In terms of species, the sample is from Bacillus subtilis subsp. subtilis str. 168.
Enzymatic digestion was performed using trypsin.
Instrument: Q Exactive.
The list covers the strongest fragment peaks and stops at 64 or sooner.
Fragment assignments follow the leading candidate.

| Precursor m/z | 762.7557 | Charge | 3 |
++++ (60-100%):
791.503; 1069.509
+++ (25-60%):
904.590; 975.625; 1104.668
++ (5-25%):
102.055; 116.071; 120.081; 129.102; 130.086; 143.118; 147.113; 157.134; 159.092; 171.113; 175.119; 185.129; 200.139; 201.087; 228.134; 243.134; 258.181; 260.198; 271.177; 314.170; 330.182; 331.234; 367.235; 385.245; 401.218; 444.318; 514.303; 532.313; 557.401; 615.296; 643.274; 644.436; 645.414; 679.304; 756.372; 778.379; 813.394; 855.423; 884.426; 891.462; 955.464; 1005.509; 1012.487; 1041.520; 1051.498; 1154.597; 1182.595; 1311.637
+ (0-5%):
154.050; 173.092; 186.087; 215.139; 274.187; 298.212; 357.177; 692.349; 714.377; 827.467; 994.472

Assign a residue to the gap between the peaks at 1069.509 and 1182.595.
The residue matching the gap of 113.086 is leucine or isoleucine (L/I), residue mass 113.084.

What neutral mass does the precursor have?
2285.245 Da, obtained as 3 × (m/z − 1.00728).

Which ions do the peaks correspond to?
y1 at 147.113 | y2 at 260.198 | y3 at 331.234 | y4 at 444.318 | y5 at 557.401 | y6 at 644.436 | y7 at 791.503 | y8 at 904.590 | y9 at 975.625 | y10 at 1104.668 | b7 at 756.372 | b8 at 813.394 | b9 at 884.426 | b10 at 955.464 | b11 at 1012.487 | b12 at 1069.509 | b13 at 1182.595 | b14 at 1311.637 | y1-H2O at 129.102 | y1-NH3 at 130.086 | b11-H2O at 994.472 | b12-CH4SO at 1005.509 | b12-H2O at 1051.498 | a12 at 1041.520 | a13 at 1154.597 | internal LG-CO at 143.118 | internal AI-CO at 157.134 | internal LG at 171.113 | internal EA-CO at 173.092 | internal AI at 185.129 | internal AGG at 186.087 | internal EA at 201.087 | internal IE-CO at 215.139 | internal GGI at 228.134 | internal IE at 243.134 | internal ILA at 298.212 | internal IEA at 314.170 | internal GGIE at 357.177 | internal SILA at 385.245 | imm. E at 102.055 | imm. F at 120.081

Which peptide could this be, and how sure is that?
SM(+15.99)TGHLLGAAGGIEAIFSILAIK (98%)

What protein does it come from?
3-oxoacyl-[acyl-carrier-protein] synthase 2 (fabF, O34340), residues 336 to 358.

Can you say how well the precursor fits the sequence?
The error is 0.0 ppm relative to the theoretical m/z of 762.7557.

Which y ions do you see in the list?
y1, y2, y3, y4, y5, y6, y7, y8, y9 and y10.

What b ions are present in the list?
b7, b8, b9, b10, b11, b12, b13 and b14.